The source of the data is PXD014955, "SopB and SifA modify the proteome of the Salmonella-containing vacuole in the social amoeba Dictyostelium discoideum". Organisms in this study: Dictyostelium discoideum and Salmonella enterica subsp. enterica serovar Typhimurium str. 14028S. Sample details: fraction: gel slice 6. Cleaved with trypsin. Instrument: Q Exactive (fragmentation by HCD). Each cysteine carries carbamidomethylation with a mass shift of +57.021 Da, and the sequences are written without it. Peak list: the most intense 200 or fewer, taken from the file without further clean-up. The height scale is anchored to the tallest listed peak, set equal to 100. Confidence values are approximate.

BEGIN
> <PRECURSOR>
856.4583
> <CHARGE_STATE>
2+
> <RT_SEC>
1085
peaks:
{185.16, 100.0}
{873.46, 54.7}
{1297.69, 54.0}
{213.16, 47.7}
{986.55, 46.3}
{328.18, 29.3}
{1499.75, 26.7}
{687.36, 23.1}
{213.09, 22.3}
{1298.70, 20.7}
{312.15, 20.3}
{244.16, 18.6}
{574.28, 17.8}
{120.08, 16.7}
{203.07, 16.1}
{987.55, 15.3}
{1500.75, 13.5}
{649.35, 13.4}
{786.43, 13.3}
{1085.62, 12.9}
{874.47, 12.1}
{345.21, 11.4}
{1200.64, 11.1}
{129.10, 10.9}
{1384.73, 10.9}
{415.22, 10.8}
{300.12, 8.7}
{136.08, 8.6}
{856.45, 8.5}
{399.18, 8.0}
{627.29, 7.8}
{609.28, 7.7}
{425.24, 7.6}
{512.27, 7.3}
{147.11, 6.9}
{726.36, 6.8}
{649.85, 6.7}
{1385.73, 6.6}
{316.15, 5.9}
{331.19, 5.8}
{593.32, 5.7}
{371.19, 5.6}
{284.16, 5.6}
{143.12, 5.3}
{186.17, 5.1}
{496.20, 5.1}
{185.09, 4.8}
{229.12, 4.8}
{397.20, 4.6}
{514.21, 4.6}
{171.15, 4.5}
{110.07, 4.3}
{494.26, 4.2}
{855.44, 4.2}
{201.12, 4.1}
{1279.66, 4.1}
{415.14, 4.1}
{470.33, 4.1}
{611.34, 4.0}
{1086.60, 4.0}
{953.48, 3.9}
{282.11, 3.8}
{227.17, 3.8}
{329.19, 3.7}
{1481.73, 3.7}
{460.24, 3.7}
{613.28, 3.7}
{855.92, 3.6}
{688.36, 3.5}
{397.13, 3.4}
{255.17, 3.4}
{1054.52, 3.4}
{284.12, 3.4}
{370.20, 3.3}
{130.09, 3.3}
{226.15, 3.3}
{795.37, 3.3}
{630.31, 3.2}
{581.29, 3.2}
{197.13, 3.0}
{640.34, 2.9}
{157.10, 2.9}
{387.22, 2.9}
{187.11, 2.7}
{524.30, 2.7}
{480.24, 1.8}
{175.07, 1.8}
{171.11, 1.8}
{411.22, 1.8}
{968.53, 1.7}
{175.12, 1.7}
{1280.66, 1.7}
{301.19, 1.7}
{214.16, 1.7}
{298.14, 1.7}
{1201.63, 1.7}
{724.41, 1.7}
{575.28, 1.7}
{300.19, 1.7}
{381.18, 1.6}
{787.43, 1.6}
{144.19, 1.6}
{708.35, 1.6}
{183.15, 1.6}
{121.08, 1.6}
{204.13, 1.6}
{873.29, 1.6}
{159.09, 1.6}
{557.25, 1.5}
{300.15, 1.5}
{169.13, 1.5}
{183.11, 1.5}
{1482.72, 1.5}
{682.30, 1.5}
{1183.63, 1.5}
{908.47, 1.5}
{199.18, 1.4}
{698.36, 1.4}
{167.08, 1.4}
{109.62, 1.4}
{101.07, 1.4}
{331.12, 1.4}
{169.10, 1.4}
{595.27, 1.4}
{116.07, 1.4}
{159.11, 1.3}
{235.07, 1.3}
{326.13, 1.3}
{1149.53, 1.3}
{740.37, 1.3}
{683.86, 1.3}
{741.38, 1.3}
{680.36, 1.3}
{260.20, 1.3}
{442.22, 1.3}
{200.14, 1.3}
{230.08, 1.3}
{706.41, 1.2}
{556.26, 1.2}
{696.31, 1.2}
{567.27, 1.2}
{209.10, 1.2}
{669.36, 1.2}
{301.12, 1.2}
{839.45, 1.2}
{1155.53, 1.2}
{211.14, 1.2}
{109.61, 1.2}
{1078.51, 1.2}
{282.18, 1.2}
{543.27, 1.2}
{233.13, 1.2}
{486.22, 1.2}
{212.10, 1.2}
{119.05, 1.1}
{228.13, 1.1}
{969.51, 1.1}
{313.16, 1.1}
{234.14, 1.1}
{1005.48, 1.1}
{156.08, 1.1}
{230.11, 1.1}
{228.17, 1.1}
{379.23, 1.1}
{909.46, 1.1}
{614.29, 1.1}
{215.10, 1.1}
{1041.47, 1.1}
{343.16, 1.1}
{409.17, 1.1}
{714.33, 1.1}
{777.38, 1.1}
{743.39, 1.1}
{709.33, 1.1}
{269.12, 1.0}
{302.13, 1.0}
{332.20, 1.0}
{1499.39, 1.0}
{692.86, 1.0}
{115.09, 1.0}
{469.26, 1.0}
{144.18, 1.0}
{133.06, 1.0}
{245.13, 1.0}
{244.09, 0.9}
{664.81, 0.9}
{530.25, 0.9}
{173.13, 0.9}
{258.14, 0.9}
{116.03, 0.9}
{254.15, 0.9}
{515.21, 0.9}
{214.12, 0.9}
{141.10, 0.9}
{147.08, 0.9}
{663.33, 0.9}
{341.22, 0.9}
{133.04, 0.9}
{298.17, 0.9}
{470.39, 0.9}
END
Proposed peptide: VIDSPDVLSVINDTPK - 99%
Explained intensity: 77% | Bonds covered: 14 of 15 | Protein match: 26S proteasome non-ATPase regulatory subunit 6 (psmD6, Q55C75) | Taxon: Dictyostelium discoideum | Stretches of unproven order: V1-I2
Identified fragments:
m/z 147.11: y1
m/z 244.16: y2
m/z 345.21: y3
m/z 460.24: y4
m/z 574.28: y5
m/z 687.36: y6
m/z 786.43: y7
m/z 873.46: y8
m/z 986.55: y9
m/z 1085.62: y10
m/z 1200.64: y11
m/z 1297.69: y12
m/z 649.35: y12++
m/z 1384.73: y13
m/z 692.86: y13++
m/z 1499.75: y14
m/z 213.16: b2
m/z 328.18: b3
m/z 415.22: b4
m/z 512.27: b5
m/z 627.29: b6
m/z 726.36: b7
m/z 839.45: b8
m/z 129.10: y1-H2O
m/z 130.09: y1-NH3
m/z 226.15: y2-H2O
m/z 442.22: y4-H2O
m/z 556.26: y5-H2O
m/z 557.25: y5-NH3
m/z 669.36: y6-H2O
m/z 968.53: y9-H2O
m/z 969.51: y9-NH3
m/z 640.34: y12-H2O++
m/z 683.86: y13-H2O++
m/z 397.20: b4-H2O
m/z 494.26: b5-H2O
m/z 609.28: b6-H2O
m/z 708.35: b7-H2O
m/z 908.47: b9-H2O
m/z 185.16: a2
m/z 300.19: a3
m/z 387.22: a4
m/z 856.45: prec++
m/z 157.10: int(SP-CO)
m/z 159.11: int(SV-CO)
m/z 167.08: int(SP-H2O)
m/z 169.10: int(SV-H2O)
m/z 173.13: int(LS-CO)
m/z 175.07: int(DS-CO)
m/z 183.11: int(LS-H2O)
m/z 185.09: int(SP)
m/z 187.11: int(SV)
m/z 200.14: int(IN-CO)
m/z 201.12: int(LS)
m/z 203.07: int(DS)
m/z 213.09: int(PD)
m/z 215.10: int(DV)
m/z 228.13: int(IN)
m/z 229.12: int(ID)
m/z 230.08: int(ND)
m/z 282.11: int(DSP-H2O)
m/z 298.14: int(IDS-H2O)
m/z 300.12: int(DSP)
m/z 312.15: int(PDV)
m/z 316.15: int(IDS)
m/z 331.12: int(NDT)
m/z 343.16: int(IND)
m/z 399.18: int(SPDV)
m/z 415.14: int(DSPD)
m/z 425.24: int(PDVL)
m/z 611.34: int(PDVLSV)
m/z 186.17: a2 13C
m/z 214.16: b2 13C
m/z 313.16: int(PDV) 13C
m/z 329.19: b3 13C
m/z 575.28: y5 13C
m/z 649.85: y12++ 13C
m/z 688.36: y6 13C
m/z 787.43: y7 13C
m/z 874.47: y8 13C
m/z 987.55: y9 13C
m/z 1201.63: y11 13C
m/z 1298.70: y12 13C
m/z 1385.73: y13 13C
m/z 1500.75: y14 13C